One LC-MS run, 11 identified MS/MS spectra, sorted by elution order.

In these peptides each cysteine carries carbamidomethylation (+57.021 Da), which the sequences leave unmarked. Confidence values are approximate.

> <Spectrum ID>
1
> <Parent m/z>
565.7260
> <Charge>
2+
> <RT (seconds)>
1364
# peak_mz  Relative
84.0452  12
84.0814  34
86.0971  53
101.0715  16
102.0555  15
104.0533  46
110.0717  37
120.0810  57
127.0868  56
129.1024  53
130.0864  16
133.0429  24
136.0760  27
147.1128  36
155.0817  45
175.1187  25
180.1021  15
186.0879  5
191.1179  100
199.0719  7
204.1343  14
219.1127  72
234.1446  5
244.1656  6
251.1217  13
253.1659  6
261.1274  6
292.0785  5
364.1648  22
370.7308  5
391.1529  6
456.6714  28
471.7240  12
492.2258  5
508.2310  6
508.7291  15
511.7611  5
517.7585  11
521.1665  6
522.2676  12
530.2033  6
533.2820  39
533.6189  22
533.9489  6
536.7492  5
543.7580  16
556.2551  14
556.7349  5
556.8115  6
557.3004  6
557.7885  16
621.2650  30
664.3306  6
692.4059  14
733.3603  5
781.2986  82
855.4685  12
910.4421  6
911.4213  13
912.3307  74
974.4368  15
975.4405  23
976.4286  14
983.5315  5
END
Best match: AFMCEQCGK 99%
Modifications: only the fixed ones; Precursor error: +1.7 ppm; Bond coverage: 8 of 8; Protein match: Zinc finger protein 142 (ZNF142, P52746); Measured neutral mass: 1129.437 Da
Fragment matches:
84.05 → Imm-E-18
84.08 → Imm-K-17
101.07 → Imm-Q
102.06 → Imm-E
104.05 → Imm-M
120.08 → Imm-F
129.10 → y1-18
130.09 → y1-17
133.04 → Imm-C(cam)
147.11 → y1
191.12 → a2
204.13 → y2
219.11 → b2
292.08 → internal MC
364.16 → y3
391.15 → y6(2+)
456.67 → y7(2+)
492.23 → y4
530.20 → y8(2+)
621.27 → y5
781.30 → y6
912.33 → y7

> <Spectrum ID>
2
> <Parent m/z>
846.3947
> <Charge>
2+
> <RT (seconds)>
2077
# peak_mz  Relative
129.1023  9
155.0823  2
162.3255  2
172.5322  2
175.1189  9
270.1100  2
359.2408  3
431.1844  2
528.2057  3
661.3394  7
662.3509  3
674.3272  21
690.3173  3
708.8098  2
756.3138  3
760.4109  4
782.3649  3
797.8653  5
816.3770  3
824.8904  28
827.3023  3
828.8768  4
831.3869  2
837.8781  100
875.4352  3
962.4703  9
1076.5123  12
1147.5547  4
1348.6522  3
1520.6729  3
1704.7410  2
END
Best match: [Carbamyl]-KGDSNANSDVCAAALR 99%
Modifications: carbamylation on the N-terminus; Precursor error: +3.3 ppm; Bond coverage: 11 of 15; Protein match: Proline-, glutamic acid- and leucine-rich protein 1 (PELP1, Q8IZL8); Measured neutral mass: 1690.775 Da
Fragment matches:
175.12 → y1
359.24 → y3
431.18 → b4
528.21 → b5-17
661.34 → y6
760.41 → y7
837.88 → precursor-17(2+)
875.44 → y8
962.47 → y9
1076.51 → y10
1147.55 → y11
1348.65 → y13
1520.67 → y15

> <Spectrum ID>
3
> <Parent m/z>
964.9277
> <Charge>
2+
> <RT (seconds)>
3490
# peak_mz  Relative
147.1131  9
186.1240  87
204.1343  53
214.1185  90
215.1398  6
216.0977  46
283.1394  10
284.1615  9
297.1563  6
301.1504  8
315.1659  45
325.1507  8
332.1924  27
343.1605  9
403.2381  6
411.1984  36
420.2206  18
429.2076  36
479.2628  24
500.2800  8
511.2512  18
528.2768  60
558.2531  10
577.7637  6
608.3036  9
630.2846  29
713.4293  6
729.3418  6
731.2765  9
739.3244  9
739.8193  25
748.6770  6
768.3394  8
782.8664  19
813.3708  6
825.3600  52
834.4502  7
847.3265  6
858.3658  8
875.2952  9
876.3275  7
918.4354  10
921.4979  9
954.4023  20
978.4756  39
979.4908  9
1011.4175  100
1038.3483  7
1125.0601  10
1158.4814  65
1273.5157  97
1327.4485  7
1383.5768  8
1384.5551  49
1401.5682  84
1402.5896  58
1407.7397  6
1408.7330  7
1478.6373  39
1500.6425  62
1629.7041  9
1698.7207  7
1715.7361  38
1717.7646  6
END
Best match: NVSQVQDFGEGCEFQGK 99%
Modifications: only the fixed ones; Precursor error: +2.0 ppm; Bond coverage: 15 of 16; Protein match: Zinc finger protein with KRAB and SCAN domains 5 (ZKSCAN5, Q9Y2L8); Measured neutral mass: 1927.841 Da
Fragment matches:
147.11 → y1
186.12 → a2
204.13 → y2
214.12 → b2
216.10 → internal SQ
283.14 → b3-18
301.15 → b3
315.17 → y3-17
332.19 → y3
343.16 → internal VQD
411.20 → b4-18
429.21 → b4
479.26 → y4
500.28 → a5
511.25 → b5-17
528.28 → b5
608.30 → y5
768.34 → y6
825.36 → y7
858.37 → y15(2+)
918.44 → b8
954.40 → y8
1011.42 → y9
1158.48 → y10
1273.52 → y11
1383.58 → y12-18
1384.56 → y12-17
1401.57 → y12
1500.64 → y13
1698.72 → y15-17
1715.74 → y15

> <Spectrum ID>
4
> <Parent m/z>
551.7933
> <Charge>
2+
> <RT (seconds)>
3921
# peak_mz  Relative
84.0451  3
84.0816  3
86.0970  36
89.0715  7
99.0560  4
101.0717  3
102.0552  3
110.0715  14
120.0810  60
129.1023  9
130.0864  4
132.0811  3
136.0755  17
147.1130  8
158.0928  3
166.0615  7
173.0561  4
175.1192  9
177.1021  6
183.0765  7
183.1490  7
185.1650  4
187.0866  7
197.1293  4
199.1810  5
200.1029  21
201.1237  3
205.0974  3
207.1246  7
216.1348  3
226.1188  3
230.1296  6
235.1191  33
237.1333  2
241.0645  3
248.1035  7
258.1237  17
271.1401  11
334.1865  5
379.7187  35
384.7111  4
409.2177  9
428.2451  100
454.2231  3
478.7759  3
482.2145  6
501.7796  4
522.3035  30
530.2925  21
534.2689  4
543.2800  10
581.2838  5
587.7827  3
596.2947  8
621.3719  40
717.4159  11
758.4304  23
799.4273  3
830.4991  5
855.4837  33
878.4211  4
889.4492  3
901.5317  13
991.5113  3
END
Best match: [Carbamyl]-GFPHVIYAR 99%
Modifications: carbamylation on the N-terminus; Precursor error: +0.1 ppm; Bond coverage: 7 of 8; Protein match: Mothers against decapentaplegic homolog 4 (SMAD4, Q13485); Measured neutral mass: 1101.572 Da
Fragment matches:
86.10 → Imm-L/I
110.07 → Imm-H
120.08 → Imm-F
136.08 → Imm-Y
158.09 → y1-17
175.12 → y1
207.12 → internal PH-28
235.12 → internal PH
237.13 → internal HV
248.10 → b2
334.19 → internal PHV
379.72 → y6(2+)
409.22 → y3
428.25 → y7(2+)
454.22 → a4
482.21 → b4
501.78 → y8(2+)
522.30 → y4
543.28 → precursor-17(2+)
581.28 → b5
621.37 → y5
758.43 → y6
855.48 → y7

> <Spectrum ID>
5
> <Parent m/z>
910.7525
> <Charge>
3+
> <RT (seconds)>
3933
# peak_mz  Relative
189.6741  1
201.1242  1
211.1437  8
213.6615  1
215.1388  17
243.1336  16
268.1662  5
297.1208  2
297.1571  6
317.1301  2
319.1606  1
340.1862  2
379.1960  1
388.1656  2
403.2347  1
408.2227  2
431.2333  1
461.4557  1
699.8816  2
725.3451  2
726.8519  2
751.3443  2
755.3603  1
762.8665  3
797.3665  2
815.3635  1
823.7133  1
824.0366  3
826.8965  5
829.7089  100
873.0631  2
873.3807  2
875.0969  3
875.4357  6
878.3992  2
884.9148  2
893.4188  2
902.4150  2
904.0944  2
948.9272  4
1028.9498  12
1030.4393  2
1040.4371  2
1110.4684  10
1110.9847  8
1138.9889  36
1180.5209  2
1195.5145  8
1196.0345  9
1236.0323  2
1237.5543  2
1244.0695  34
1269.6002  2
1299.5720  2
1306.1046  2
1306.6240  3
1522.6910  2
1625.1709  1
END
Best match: IEPLGYCEDAESNRQLESTEFNK selected as M+1 90%
Modifications: only the fixed ones; Bond coverage: 10 of 22; Protein match: PHD finger protein 3 (PHF3, Q92576); Measured neutral mass: 2729.236 Da (M+1 peak)
Fragment matches:
211.14 → internal PL
215.14 → a2
243.13 → b2
268.17 → internal PLG
340.19 → b3
408.22 → y3
725.35 → y6
726.85 → y12(2+)
815.36 → b7-18
826.90 → y14(2+)
829.71 → y21(3+)
873.38 → b15-17(2+)
948.93 → y16(2+)
1028.95 → y17(2+)
1110.47 → y18(2+)
1138.99 → y19(2+)
1195.51 → y20(2+)
1244.07 → y21(2+)
1299.57 → y22-18(2+)

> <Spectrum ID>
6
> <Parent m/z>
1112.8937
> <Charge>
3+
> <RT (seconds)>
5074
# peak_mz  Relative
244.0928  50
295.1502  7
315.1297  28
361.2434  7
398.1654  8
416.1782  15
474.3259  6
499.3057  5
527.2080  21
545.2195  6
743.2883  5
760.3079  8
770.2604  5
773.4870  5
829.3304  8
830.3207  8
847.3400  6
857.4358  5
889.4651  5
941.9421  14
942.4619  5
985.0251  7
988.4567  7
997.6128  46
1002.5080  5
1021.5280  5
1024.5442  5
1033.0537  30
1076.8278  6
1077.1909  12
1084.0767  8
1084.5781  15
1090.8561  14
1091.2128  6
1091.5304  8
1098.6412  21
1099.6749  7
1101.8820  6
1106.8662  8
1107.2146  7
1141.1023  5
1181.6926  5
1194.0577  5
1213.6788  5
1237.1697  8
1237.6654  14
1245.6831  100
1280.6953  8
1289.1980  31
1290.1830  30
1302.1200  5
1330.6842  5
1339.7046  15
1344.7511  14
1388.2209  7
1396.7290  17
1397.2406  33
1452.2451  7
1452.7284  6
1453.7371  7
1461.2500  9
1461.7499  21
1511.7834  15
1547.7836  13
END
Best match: DQATENTSPLNTPHTSANLVM[Oxidation]TPQGQLLTLK 90%
Modifications: oxidation on M21; Precursor error: -2.2 ppm; Bond coverage: 14 of 30; Protein match: MAX gene-associated protein (MGA, Q8IWI9); Measured neutral mass: 3335.659 Da
Fragment matches:
244.09 → b2
315.13 → b3
361.24 → y3
398.17 → b4-18
416.18 → b4
474.33 → y4
499.31 → y9(2+)
527.21 → b5-18
545.22 → b5
743.29 → b7-17
760.31 → b7
829.33 → b8-18
830.32 → b8-17
847.34 → b8
988.46 → b19-17(2+)
997.61 → y9
1024.54 → y19-17(2+)
1033.05 → y19(2+)
1098.64 → y10
1107.21 → precursor-17(3+)
1181.69 → y11-64
1237.17 → y23-17(2+)
1237.67 → y23-17(2+) 13C
1245.68 → y11
1289.20 → y24(2+)
1330.68 → y25-18(2+)
1339.70 → y25(2+)
1344.75 → y12
1388.22 → y26-17(2+)
1396.73 → y26(2+)
1397.24 → y26(2+) 13C
1452.25 → y27-18(2+)
1452.73 → y27-17(2+)
1461.25 → y27(2+)
1461.75 → y27(2+) 13C
1511.78 → y28(2+)

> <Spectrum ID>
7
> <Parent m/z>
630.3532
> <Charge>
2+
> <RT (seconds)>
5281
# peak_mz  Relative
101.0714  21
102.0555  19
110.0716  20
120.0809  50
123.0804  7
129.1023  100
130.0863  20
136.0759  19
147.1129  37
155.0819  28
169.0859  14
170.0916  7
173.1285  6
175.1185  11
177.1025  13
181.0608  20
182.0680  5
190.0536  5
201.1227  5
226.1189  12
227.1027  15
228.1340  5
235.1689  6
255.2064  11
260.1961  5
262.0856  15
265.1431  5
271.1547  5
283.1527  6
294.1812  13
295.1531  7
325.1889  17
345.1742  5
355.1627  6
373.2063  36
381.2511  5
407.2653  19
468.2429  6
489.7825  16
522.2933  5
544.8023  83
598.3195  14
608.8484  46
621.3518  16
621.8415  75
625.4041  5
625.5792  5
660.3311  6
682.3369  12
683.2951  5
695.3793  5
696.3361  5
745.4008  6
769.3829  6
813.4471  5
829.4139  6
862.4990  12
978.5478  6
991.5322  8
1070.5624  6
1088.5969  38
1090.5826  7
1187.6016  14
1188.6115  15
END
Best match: [Carbamyl]-KPEQIVDFLK 99%
Modifications: carbamylation on the N-terminus; Precursor error: -0.2 ppm; Bond coverage: 8 of 9; Protein match: Serine/threonine-protein phosphatase 6 regulatory subunit 3 (PPP6R3, Q5H9R7); Measured neutral mass: 1258.692 Da
Fragment matches:
101.07 → Imm-Q
102.06 → Imm-E
120.08 → Imm-F
129.10 → y1-18
130.09 → y1-17
147.11 → y1
260.20 → y2
355.16 → internal PEQ
407.27 → y3
468.24 → internal PEQI
522.29 → y4
544.80 → y9(2+)
621.35 → y5
621.84 → precursor-17(2+)
682.34 → internal PEQIVD
862.50 → y7
991.53 → y8
1088.60 → y9

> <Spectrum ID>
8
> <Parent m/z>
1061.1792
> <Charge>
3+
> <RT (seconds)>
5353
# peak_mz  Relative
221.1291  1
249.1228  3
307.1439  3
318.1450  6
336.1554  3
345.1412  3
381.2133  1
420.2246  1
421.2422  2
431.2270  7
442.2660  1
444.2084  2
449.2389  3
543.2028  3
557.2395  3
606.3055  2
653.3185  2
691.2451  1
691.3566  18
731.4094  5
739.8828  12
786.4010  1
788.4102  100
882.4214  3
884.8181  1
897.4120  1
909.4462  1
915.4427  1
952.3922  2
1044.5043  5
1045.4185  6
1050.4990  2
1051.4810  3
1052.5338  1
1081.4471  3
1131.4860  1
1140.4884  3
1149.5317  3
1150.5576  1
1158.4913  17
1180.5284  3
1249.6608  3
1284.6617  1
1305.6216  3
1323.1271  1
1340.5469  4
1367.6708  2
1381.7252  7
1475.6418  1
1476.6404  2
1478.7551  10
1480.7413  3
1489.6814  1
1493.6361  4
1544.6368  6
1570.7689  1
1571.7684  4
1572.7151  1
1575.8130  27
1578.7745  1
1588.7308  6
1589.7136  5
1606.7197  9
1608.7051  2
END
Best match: TFSIPQDSDSATENIPPPPVSNLEVNQER 90%
Modifications: none; Precursor error: -1.7 ppm; Bond coverage: 9 of 28; Protein match: Zinc finger and BTB domain-containing protein 38 (ZBTB38, Q8NAP3); Measured neutral mass: 3180.516 Da
Fragment matches:
221.13 → a2
249.12 → b2
318.15 → b3-18
336.16 → b3
345.14 → internal TEN
381.21 → internal PPVS
421.24 → a4
431.23 → b4-18
444.21 → internal SNLE
449.24 → b4
543.20 → internal PQDSD
691.36 → y12(2+)
739.88 → y13(2+)
788.41 → y14(2+)
1052.53 → y19(2+)
1131.49 → b11-18
1284.66 → y11
1478.76 → y13
1493.64 → b14
1575.81 → y14
1606.72 → b15

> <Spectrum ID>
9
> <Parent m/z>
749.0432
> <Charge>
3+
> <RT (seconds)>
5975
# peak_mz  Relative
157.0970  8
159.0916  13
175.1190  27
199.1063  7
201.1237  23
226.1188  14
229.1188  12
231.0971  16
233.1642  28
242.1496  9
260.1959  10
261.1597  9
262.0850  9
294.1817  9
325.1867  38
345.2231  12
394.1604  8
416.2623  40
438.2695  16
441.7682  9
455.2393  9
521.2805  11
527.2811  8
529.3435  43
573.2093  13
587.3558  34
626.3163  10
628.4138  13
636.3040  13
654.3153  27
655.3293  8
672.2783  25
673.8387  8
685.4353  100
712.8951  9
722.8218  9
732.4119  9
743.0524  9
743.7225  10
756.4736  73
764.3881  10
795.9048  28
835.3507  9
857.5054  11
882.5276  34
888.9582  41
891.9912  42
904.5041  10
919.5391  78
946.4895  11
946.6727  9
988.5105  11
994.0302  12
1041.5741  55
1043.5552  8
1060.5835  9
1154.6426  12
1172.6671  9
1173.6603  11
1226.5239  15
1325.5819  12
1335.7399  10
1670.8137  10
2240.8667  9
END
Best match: LFTEYPCGSGNVYAGVLAVAR selected as M+1 90%
Modifications: only the fixed ones; Bond coverage: 11 of 20; Protein match: Interferon regulatory factor 2-binding protein 1 (IRF2BP1, Q8IU81); Measured neutral mass: 2244.108 Da (M+1 peak)
Fragment matches:
157.10 → internal GV
175.12 → y1
231.10 → internal TE
233.16 → a2
242.15 → internal AVA
261.16 → b2
345.22 → y3
394.16 → internal TEY
416.26 → y4
529.34 → y5
573.21 → internal PCGSGN
626.32 → a5
628.41 → y6
636.30 → b5-18
654.32 → b5
685.44 → y7
756.47 → y8
795.90 → y16(2+)
919.54 → y9
1226.52 → b11
1325.58 → b12

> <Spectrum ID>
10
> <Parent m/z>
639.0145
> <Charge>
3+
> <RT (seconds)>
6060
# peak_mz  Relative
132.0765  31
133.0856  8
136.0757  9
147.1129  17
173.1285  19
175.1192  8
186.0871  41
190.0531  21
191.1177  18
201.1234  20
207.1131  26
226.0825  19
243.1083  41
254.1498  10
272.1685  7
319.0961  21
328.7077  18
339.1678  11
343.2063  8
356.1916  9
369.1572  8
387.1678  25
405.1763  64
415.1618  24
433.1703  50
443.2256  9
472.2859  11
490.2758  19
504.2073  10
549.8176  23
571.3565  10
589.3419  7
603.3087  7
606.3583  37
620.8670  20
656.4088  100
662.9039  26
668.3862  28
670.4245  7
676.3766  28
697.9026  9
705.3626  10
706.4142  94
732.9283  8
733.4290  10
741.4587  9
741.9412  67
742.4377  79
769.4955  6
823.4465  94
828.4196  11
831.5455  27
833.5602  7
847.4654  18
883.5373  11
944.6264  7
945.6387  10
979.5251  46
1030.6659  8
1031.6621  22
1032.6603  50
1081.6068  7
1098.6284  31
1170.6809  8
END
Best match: [Gln->pyro-Glu]-QSSFASLLNTNIPIGNKK 99%
Modifications: cyclisation to pyroglutamate on the N-terminus; Precursor error: +0.3 ppm; Bond coverage: 9 of 17; Protein match: Ubiquitin carboxyl-terminal hydrolase 34 (USP34, Q70CQ2); Measured neutral mass: 1914.022 Da
Fragment matches:
147.11 → y1
328.71 → y6(2+)
405.18 → a4
415.16 → b4-18
433.17 → b4
443.23 → internal LNTN
504.21 → b5
549.82 → y10(2+)
606.36 → y11(2+)
656.41 → y6
662.90 → y12(2+)
697.90 → y13-17(2+)
706.41 → y13(2+)
732.93 → y14-18(2+)
733.43 → y14-17(2+)
741.94 → y14(2+)
742.44 → y14(2+) 13C
769.50 → y7
883.54 → y8
1081.61 → y10-17
1098.63 → y10

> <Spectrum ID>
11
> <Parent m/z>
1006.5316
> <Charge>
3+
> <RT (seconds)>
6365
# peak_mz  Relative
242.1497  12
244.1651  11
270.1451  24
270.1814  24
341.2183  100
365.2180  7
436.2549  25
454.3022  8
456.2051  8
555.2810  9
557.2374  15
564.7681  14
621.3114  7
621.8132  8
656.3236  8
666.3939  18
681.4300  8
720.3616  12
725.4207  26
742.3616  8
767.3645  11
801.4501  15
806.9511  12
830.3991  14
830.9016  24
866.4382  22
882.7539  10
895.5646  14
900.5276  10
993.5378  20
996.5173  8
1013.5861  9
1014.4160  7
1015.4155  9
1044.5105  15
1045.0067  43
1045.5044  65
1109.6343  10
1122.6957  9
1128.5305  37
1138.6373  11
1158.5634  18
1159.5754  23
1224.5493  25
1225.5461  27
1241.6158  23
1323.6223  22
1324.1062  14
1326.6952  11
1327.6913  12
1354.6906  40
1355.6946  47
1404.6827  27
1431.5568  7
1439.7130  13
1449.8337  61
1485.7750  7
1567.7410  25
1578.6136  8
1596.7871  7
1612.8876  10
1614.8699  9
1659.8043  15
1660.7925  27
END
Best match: TIHSEQAVFDIYYPTEQVTIQVLPPK selected as M+1 90%
Modifications: none; Bond coverage: 12 of 25; Protein match: CD166 antigen (ALCAM, Q13740); Measured neutral mass: 3016.573 Da (M+1 peak)
Fragment matches:
244.17 → y2
341.22 → y3
454.30 → y4
555.28 → internal PTEQV
564.77 → b10(2+)
621.31 → b11(2+)
621.81 → b11(2+) 13C
656.32 → internal PTEQVT
681.43 → y6
725.42 → y13(2+)
767.36 → b7
806.95 → y14(2+)
866.44 → b8
895.56 → y8
993.54 → y17-18(2+)
1122.70 → y10
1128.53 → b10
1159.58 → b20-18(2+)
1241.62 → b11
1404.68 → b12
1449.83 → y13
1567.74 → b13
1612.89 → y14

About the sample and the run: Sample species: Homo sapiens. Recorded for this sample: strain: U2OS; treatment: hydroxyurea; time: 24 h; extract: His10-SUMO-2 conjugate purification (denaturing). The protease used was trypsin. Fragmented using HCD.